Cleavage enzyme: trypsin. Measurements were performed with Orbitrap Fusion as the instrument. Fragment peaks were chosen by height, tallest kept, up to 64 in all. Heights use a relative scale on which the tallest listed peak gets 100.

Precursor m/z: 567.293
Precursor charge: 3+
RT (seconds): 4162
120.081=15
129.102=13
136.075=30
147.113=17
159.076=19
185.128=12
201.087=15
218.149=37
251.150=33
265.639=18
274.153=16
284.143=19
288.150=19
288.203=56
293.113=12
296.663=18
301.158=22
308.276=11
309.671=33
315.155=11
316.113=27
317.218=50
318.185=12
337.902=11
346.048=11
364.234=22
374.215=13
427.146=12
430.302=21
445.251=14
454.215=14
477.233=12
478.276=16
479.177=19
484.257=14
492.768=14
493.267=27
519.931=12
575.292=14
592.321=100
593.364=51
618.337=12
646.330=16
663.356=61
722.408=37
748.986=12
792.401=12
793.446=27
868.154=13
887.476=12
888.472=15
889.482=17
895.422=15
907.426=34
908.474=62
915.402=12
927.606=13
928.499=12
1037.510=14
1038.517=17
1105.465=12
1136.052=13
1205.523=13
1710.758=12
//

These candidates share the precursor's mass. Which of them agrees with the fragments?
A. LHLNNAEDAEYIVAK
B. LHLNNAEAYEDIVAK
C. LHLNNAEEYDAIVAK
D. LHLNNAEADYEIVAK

Pick A, LHLNNAEDAEYIVAK.

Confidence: confident
Peak assignments: 592.32 b5+, 908.47 y8+, 663.36 b6+, 593.36 y5+, 317.22 y3+, 722.41 y6+, 218.15 y2+, 907.43 b8+, 251.15 b2+, 136.08 imm(Y), 316.11 int(AED), 793.45 y7+, 364.23 b3+, 430.30 y4+, 288.15 b5-NH3++, 479.18 int(DAEY), 296.66 b5++, 1038.52 y9+ isotope, 147.11 y1+, 646.33 b6-NH3+, 478.28 b4+, 201.09 int(AE), 575.29 b5-NH3+, 1037.51 y9+, 454.22 b8++, 129.10 y1-H2O+, 477.23 int(AEYI), 792.40 b7+, 293.11 int(EY)